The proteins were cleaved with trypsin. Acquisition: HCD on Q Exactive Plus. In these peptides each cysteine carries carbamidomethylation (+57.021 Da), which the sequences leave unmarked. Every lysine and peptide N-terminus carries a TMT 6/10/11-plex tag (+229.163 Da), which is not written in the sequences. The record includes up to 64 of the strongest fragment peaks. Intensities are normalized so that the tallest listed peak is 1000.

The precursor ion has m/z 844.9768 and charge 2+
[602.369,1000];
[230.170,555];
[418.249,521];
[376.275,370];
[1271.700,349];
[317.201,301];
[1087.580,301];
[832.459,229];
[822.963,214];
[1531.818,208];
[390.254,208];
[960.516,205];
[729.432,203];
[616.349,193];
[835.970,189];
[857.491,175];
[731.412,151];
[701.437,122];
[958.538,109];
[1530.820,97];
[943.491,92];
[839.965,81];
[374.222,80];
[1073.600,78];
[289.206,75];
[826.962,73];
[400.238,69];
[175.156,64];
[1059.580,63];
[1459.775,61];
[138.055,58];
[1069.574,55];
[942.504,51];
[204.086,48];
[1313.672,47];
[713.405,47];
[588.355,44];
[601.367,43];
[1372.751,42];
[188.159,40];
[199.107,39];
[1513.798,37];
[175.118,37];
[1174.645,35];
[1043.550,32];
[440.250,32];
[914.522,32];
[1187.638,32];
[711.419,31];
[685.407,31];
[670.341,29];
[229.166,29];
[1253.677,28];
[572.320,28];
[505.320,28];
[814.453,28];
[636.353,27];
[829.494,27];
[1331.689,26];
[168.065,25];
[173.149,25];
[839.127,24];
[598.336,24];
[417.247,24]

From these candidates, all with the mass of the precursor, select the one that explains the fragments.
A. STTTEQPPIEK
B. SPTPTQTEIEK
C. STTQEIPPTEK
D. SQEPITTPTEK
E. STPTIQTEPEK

Best fit: E
b and y ions matched in the spectrum: 8 for A, 8 for B, 8 for C, 5 for D and 19 for E.

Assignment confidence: 99%
Labelled peaks: 376.275 = y1; 505.320 = y2; 602.369 = y3; 731.412 = y4; 832.459 = y5; 960.516 = y6; 1073.600 = y7; 1174.645 = y8; 1271.700 = y9; 636.353 = y9^2+; 1372.751 = y10; 317.201 = b1; 418.249 = b2; 616.349 = b4; 729.432 = b5; 857.491 = b6; 958.538 = b7; 1087.580 = b8; 1313.672 = b10; 713.405 = y4-H2O; 814.453 = y5-H2O; 942.504 = y6-H2O; 943.491 = y6-NH3; 400.238 = b2-H2O; 598.336 = b4-H2O; 711.419 = b5-H2O; 1069.574 = b8-H2O; 289.206 = a1; 390.254 = a2; 588.355 = a4; 701.437 = a5; 829.494 = a6; 1059.580 = a8; 835.970 = p-H2O^2+; 199.107 = internal-TP; 440.250 = internal-PTIQ; 670.341 = internal-PTIQTE; 230.170 = intact tag